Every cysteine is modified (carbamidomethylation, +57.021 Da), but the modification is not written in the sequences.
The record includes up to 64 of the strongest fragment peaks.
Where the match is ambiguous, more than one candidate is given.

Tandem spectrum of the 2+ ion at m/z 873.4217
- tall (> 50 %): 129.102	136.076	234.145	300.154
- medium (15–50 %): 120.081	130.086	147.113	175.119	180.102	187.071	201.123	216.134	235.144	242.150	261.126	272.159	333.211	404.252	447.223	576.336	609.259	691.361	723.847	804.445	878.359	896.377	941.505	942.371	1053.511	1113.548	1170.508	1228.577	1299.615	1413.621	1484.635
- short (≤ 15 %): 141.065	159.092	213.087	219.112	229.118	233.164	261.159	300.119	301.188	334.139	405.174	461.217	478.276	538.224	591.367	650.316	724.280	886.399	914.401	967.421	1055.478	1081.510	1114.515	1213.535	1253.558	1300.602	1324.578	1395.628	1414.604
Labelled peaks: y1 147.113, y2 234.145, y3 333.211, y4 404.252, y6 576.336, y7 691.361, y8 804.445, y9 941.505, y11 1113.548, y12 1228.577, y13 1299.615, y13²⁺ 650.316, y14²⁺ 723.847, b2 187.071, b3 300.154, b4 447.223, b10 1055.478, b11 1170.508, b14 1413.621, y1-H2O 129.102, y1-NH3 130.086, y2-H2O 216.134, b13-H2O 1324.578, b14-H2O 1395.628, a3 272.159, int. DI-CO 201.123, int. FA 219.112, int. DI 229.118, int. IF-CO 233.164, int. IF 261.159, int. FAD 334.139, imm F 120.081
Matches:
1) ADIFADGDHIDATAVSK [secure, 99%]
Modified residues: none; Elemental formula: C75H116N20O28; Share of listed intensity explained: 59%; Bond coverage: 13 of 16; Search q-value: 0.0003; Neutral mass: 1744.829 Da; Order not fixed by the main ion series: A1-D2, G7-D8, A12-T13

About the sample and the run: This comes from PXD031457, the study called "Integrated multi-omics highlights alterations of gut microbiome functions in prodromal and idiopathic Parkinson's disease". The sample: organism: human gut metagenome; material: feces. Proteins were proteolysed with trypsin. Spectrometer: Q Exactive HF.